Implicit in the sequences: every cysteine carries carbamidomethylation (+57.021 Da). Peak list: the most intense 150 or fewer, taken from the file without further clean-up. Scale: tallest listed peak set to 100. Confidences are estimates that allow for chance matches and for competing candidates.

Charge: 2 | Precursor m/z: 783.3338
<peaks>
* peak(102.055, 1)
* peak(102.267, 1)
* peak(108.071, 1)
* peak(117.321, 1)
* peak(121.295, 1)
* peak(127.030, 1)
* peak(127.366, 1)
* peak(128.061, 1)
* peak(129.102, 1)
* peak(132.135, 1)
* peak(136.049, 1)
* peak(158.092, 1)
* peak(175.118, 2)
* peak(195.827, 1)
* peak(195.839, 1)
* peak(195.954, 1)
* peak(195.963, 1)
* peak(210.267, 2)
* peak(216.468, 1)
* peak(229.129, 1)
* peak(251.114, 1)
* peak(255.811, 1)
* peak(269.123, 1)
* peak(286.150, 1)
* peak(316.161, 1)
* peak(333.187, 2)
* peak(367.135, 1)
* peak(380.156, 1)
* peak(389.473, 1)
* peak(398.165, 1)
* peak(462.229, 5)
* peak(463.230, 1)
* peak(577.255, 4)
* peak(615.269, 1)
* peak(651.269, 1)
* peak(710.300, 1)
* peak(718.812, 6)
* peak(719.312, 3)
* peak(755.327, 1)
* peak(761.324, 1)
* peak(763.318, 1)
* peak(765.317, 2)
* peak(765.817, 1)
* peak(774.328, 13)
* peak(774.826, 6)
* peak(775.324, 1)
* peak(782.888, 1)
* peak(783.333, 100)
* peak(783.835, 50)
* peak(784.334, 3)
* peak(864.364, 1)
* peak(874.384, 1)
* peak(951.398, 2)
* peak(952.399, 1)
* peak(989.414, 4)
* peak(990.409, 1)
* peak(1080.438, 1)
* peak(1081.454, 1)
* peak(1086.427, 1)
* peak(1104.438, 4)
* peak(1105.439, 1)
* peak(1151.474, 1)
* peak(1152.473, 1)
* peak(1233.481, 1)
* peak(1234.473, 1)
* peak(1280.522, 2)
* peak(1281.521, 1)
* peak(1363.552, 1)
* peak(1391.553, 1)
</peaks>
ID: EREAESTADDESAR, secure
Formula: C59H96N20O30; Calculated mass: 1564.6601 Da; Error: -4.5 ppm; Measured neutral mass: 1564.653 Da; Stretches of unproven order: S12-A13
Assignments:
175.118: y1
333.187: y3
462.229: y4
577.255: y5
763.318: y7
864.364: y8
951.398: y9
1080.438: y10
1151.474: y11
1280.522: y12
718.812: y13++
286.150: b2
615.269: b5
874.384: b8
989.414: b9
1104.438: b10
1233.481: b11
1391.553: b13
158.092: y1-NH3
229.129: y2-NH3
316.161: y3-NH3
710.300: y13-NH3++
269.123: b2-NH3
398.165: b3-NH3
1086.427: b10-H2O
102.055: a1
1363.552: a13
774.328: precursor-H2O++
783.333: precursor++
463.230: y4 isotope
719.312: y13++ isotope
774.826: precursor-H2O++ isotope
775.324: precursor-H2O++ 2nd isotope
783.835: precursor++ isotope
784.334: precursor++ 2nd isotope
952.399: y9 isotope
1105.439: b10 isotope
1152.473: y11 isotope
1281.521: y12 isotope

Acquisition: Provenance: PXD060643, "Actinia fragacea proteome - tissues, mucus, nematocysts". Organism(s): Actinia fragacea. The sample: extract: SDT buffer protein extract, trypsin digest. Proteins were proteolysed with trypsin. Tandem mass spectra were obtained on Q Exactive HF by means of HCD fragmentation.